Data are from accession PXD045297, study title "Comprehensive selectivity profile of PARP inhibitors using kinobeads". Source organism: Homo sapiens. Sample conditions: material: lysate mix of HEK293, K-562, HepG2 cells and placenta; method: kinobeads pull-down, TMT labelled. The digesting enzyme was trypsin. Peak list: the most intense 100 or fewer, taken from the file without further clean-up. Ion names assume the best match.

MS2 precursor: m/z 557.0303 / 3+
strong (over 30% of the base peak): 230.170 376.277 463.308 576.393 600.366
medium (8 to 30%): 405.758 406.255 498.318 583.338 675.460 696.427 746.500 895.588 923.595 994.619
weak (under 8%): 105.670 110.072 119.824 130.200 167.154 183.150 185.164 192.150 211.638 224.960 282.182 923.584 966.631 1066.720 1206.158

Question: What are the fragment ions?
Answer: 463.308 (y2) | 600.366 (b3) | 576.393 (y3) | 230.170 (tag ion) | 376.277 (y1) | 675.460 (y4) | 746.500 (y5) | 994.619 (b7) | 696.427 (b4-17) | 895.588 (a6) | 583.338 (b3-17) | 405.758 (b5^2) | 966.631 (a7) | 923.584 (b6) | 282.182 (int. PLA)

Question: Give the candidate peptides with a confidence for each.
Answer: (+229.16)-RVDLPLAVLSK(+229.16)
Conf.: 99%
Other contenders: none

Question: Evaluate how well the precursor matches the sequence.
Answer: A theoretical m/z of 557.0307 puts the error at -0.8 ppm.

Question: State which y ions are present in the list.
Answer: y1, y2, y3, y4 and y5.

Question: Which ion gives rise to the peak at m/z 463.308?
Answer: m/z 463.308 is y2: the last 2 residues (SK), charge 1+.